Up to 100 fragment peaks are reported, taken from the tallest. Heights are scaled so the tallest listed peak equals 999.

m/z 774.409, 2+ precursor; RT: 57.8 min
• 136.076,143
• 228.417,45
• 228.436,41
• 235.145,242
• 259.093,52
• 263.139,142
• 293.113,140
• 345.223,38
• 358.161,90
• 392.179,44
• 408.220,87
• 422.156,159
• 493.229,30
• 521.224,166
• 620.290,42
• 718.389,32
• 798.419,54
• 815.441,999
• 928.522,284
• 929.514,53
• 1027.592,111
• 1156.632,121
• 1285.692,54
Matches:
1. VYEEVLPPFEIGR (99%)
Mods: none
Chemical formula: C73H110N16O21
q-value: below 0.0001
Protein: Transcription termination/antitermination protein NusA (nusA, A0A0H3C3M7)
Position in protein: 102-114
Species: Caulobacter vibrioides
Observed mass: 1546.803 Da
Residues whose order the peaks leave open: V1-Y2, P8-E10, I11-R13
Assigned peaks:
136.076	immonium Y
235.145	a2
259.093	internal-EE
263.139	b2
293.113	internal-YE
345.223	y3
358.161	internal-EEV
392.179	b3
408.220	y7++
422.156	internal-YEE
493.229	a4
521.224	b4
620.290	b5
718.389	y6
798.419	y7-NH3
815.441	y7
928.522	y8
1027.592	y9
1156.632	y10

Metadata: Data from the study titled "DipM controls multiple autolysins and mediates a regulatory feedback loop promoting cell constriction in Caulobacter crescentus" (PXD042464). Taxonomy: Caulobacter vibrioides. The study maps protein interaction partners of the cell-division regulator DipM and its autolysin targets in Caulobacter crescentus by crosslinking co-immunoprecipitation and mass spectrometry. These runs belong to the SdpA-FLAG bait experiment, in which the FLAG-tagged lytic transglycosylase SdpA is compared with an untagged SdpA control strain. Experimental condition: strain: NA1000 derivative; material: cells; extract: anti-FLAG co-immunoprecipitation after formaldehyde crosslinking. The enzyme used for digestion was trypsin. Measured on Q Exactive Plus (HCD).